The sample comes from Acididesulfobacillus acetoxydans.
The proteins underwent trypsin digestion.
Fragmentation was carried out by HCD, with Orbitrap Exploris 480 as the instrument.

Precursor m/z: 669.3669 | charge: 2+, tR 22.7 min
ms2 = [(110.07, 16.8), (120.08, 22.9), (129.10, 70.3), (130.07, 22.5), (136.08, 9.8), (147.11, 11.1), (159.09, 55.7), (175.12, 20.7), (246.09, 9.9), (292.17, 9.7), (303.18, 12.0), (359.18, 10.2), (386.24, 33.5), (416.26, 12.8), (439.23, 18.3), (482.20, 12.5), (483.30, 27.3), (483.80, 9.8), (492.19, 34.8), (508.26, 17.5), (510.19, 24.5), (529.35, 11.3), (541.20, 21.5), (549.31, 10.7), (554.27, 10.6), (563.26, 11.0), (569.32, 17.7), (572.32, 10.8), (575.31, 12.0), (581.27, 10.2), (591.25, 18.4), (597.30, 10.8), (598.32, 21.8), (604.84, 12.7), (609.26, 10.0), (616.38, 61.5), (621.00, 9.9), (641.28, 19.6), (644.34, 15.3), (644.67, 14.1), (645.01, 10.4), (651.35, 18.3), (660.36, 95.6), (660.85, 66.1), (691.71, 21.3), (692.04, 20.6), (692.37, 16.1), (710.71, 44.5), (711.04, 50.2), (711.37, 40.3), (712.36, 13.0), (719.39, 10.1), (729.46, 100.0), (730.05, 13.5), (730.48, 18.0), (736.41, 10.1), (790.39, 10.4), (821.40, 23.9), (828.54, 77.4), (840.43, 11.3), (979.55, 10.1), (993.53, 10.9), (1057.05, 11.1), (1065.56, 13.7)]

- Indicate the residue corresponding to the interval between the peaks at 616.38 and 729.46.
  Peak-to-peak difference 113.08; matches leucine or isoleucine (L/I), residue mass 113.08.

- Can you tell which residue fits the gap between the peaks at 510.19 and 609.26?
  A difference of 99.07 is observed; it matches valine (V), residue mass 99.07.

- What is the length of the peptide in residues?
  A total of 13 residues.

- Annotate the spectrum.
  y1 at 175.12, y3 at 303.18, y4 at 416.26, y5 at 529.35, y6 at 616.38, y7 at 729.46, y8 at 828.54, y9^2 at 483.30, y11^2 at 569.32, y12^2 at 604.84, b5 at 510.19, b6 at 609.26, b5-18 at 492.19, b6-18 at 591.25, a5 at 482.20, a6 at 581.27, parent-18^2 at 660.36, parent-17^2 at 660.85, immonium H at 110.07

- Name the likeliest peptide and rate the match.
  EAGN(deam)HVISILGAR
P(correct): 98%